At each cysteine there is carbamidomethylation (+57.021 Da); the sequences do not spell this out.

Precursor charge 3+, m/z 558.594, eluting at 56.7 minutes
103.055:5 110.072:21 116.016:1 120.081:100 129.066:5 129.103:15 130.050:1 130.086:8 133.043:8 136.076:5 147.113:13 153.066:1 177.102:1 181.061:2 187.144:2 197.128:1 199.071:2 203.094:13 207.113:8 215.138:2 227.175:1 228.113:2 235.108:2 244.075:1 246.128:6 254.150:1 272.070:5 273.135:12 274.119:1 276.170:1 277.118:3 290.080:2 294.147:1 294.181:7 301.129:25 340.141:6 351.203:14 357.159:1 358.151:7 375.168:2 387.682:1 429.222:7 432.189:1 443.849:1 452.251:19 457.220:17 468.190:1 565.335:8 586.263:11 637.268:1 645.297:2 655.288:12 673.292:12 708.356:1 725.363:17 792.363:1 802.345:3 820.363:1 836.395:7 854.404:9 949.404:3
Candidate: HYGVESFECLTGFK (prob. 99%)
Mods: only the fixed ones
Molecular formula: C76H108N18O23S
Calculated monoisotopic mass: 1672.7555 Da
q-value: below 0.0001
Protein: Phospho-sugar mutase (pgcA, A0A0B7H150)
Protein positions: 373-386
Stretches of unproven order: H1-Y2
Peak annotations:
  110.072 H immonium
  120.081 F immonium
  129.103 y1-H2O
  130.086 y1-NH3
  133.043 C(cam) immonium
  136.076 Y immonium
  147.113 y1
  187.144 int(LT-CO)
  197.128 int(LT-H2O)
  207.113 int(SF-CO)
  215.138 int(LT)
  235.108 int(SF)
  272.070 int(EC-H2O)
  273.135 a2
  276.170 y2-H2O
  277.118 int(FE)
  290.080 int(EC)
  294.181 y2
  301.129 b2
  340.141 b3-H2O
  351.203 y3
  357.159 int(CLT-H2O)
  358.151 b3
  375.168 int(CLT)
  429.222 a4
  432.189 int(CLTG)
  452.251 y4
  457.220 b4
  565.335 y5
  586.263 b5
  645.297 a6
  655.288 b6-H2O
  673.292 b6
  725.363 y6
  792.363 a7
  802.345 b7-H2O
  820.363 b7
  836.395 y7-H2O
  854.404 y7
  949.404 b8

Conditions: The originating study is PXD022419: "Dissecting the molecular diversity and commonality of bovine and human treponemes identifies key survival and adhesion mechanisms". Conditions of this sample: material: cell pellet. Proteins were subjected to digestion with trypsin. MS/MS acquired on Q Exactive.